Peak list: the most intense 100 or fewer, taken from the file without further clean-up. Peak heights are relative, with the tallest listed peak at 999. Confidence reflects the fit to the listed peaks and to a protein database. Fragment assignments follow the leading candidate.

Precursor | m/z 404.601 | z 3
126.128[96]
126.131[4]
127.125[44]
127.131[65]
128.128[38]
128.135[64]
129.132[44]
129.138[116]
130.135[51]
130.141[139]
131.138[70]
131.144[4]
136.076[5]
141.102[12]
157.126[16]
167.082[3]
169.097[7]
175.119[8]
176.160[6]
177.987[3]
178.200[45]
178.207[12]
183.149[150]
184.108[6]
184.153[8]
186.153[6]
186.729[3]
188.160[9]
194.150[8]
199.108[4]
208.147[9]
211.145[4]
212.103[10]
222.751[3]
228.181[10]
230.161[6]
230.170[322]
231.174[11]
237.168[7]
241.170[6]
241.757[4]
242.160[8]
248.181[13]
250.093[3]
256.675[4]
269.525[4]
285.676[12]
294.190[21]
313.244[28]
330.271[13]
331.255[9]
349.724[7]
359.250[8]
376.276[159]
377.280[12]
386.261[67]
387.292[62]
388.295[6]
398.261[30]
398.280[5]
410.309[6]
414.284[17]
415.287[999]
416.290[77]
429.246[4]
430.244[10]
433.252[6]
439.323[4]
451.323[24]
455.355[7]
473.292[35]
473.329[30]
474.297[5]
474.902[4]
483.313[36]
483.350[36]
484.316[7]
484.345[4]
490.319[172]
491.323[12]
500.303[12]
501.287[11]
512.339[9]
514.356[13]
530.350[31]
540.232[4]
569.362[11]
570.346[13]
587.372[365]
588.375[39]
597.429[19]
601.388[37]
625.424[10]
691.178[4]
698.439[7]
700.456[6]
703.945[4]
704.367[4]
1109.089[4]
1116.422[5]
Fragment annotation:
m/z 376.276: y1+ +K(+229.16)
m/z 490.319: y2+ +N
m/z 587.372: y3+ +P
m/z 294.190: y3++
m/z 700.456: y4+ +I
m/z 415.287: b2+ +GK(+229.16)
m/z 208.147: b2++
m/z 512.339: b3+ +P
m/z 256.675: b3++
m/z 625.424: b4+ +I
m/z 359.250: y1-NH3+
m/z 473.292: y2-NH3+
m/z 569.362: y3-H2O+
m/z 570.346: y3-NH3+
m/z 285.676: y3-NH3++
m/z 398.261: b2-NH3+
m/z 387.292: a2+
m/z 484.345: a3+
m/z 597.429: a4+
m/z 183.149: int(PI-CO)
m/z 184.108: int(PN-CO)
m/z 211.145: int(PI)
m/z 212.103: int(PN)
m/z 230.170: cleaved tag
m/z 126.128: reporter ion
m/z 126.131: reporter ion
m/z 127.125: reporter ion
m/z 127.131: reporter ion
m/z 128.128: reporter ion
m/z 128.135: reporter ion
m/z 129.132: reporter ion
m/z 129.138: reporter ion
m/z 130.135: reporter ion
m/z 130.141: reporter ion
m/z 131.138: reporter ion
m/z 131.144: reporter ion
m/z 184.153: int(PI-CO) M+1
m/z 231.174: cleaved tag M+1
m/z 377.280: y1+ M+1
m/z 388.295: a2+ M+1
m/z 416.290: b2+ M+1
m/z 474.297: y2-NH3+ M+1
m/z 491.323: y2+ M+1
m/z 588.375: y3+ M+1
Peptide call: GK(+229.16)PIPNK(+229.16) (probable)
Explained intensity: 83%; Cleavages seen: 5 of 6; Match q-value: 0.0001; From protein: Pregnancy zone protein (Pzp, Q61838); Location: 375-381

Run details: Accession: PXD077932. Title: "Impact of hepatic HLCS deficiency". In terms of species, the sample is from Mus musculus. Sample conditions: run type: fraction series; material: liver; genotype: Hlcs floxed; time: 24 h fasted; tmt mix: eGFP-injected control and iCre-injected Hlcs liver knockout; fraction: 5. Digestion of the proteins employed trypsin. Run on Orbitrap Fusion Lumos, fragmented with HCD.